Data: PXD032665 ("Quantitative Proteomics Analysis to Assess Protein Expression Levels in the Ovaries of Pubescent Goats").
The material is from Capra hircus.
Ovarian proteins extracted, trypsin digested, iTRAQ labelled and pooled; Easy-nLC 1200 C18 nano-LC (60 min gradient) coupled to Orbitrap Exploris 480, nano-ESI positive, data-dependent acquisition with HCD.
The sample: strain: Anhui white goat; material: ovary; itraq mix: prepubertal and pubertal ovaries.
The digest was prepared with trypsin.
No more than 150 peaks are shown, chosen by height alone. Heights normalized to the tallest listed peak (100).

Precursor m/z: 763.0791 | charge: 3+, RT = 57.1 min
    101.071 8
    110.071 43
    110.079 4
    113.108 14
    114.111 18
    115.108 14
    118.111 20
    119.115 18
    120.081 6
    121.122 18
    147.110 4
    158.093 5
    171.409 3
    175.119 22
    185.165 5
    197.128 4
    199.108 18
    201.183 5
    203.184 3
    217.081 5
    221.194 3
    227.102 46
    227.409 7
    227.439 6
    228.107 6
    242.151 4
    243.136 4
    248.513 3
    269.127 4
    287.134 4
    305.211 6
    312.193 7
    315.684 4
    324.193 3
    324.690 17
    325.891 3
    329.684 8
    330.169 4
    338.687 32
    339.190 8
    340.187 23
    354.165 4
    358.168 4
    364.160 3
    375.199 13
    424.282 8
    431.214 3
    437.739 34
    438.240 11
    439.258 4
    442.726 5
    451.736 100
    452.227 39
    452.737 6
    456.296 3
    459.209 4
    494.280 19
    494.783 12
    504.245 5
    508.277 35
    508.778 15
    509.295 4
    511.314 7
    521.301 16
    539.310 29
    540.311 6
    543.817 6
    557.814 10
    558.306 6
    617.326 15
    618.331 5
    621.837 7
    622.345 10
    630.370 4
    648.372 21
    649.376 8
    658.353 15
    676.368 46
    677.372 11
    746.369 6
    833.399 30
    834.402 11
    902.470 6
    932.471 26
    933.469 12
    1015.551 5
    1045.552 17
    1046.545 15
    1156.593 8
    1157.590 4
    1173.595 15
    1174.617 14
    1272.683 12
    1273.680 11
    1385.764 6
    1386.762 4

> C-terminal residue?
R, arginine.

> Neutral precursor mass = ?
The neutral mass is 2286.215 Da, from (m/z − 1.00728) × 3.

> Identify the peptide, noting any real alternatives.
[iTRAQ8plex]-FSHPEIVQLVSELEAER - 0.99

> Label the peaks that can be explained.
| m/z | ion |
|---|---|
| 451.74 | b(5)^2 |
| 227.10 | int. PE |
| 676.37 | b(3) |
| 110.07 | Imm-H |
| 508.28 | b(6)^2 |
| 338.69 | b(3)^2 |
| 833.40 | y(7) |
| 539.31 | b(2) |
| 932.47 | y(8) |
| 340.19 | int. PEI |
| 175.12 | y(1) |
| 648.37 | a(3) |
| 118.11 | reporter |
| 119.12 | reporter |
| 199.11 | int. PE-CO |
| 121.12 | reporter |
| 114.11 | reporter |
| 1045.55 | y(9) |
| 521.30 | b(2)-H2O |
| 658.35 | b(3)-H2O |
| 617.33 | y(5) |
| 1173.60 | y(10) |
| 508.78 | b(6)^2 13C |
| 113.11 | reporter |
| 115.11 | reporter |
| 375.20 | y(3) |
| 1272.68 | y(11) |
| 933.47 | y(8) 13C |
| 677.37 | b(3) 13C |
| 834.40 | y(7) 13C |
| 1273.68 | y(11) 13C |
| 557.81 | b(7)^2 |
| 622.35 | b(8)^2 13C |
| 339.19 | b(3)^2 13C |
| 1156.59 | y(10)-NH3 |
| 329.68 | b(3)-H2O^2 |
| 649.38 | a(3) 13C |
| 101.07 | Imm-Q |
| 424.28 | a(1) |
| 621.84 | b(8)^2 |
| 511.31 | a(2) |
| 228.11 | int. PE 13C |
| 746.37 | y(6) |
| 902.47 | b(5) |
| 540.31 | b(2) 13C |
| 305.21 | whole tag |
| 1385.76 | y(12) |
| 158.09 | y(1)-NH3 |
| 504.25 | y(4) |
| 217.08 | int. SE |
| 442.73 | b(5)-H2O^2 |
| 1015.55 | b(6) |
| 618.33 | y(5) 13C |
| 358.17 | y(3)-NH3 |
| 459.21 | int. SELE |
| 243.14 | int. EI |
| 242.15 | int. QL |
| 1157.59 | y(10)-NH3 13C |
| 1386.76 | y(12) 13C |
| 330.17 | int. SEL |
| 287.13 | y(2)-NH3 |
| 439.26 | int. PEIV |
| 364.16 | int. HPE |

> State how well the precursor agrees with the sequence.
Theoretical m/z = 763.0794, thus error = -0.3 ppm.

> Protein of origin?
5'-deoxynucleotidase HDDC2 (HDDC2, A0A452EMF7), residues 176 to 192.

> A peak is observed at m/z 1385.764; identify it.
m/z 1385.764 is due to y(12), that is, the last 12 residues (IVQLVSELEAER), charge 1+.

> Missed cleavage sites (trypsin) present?
None present.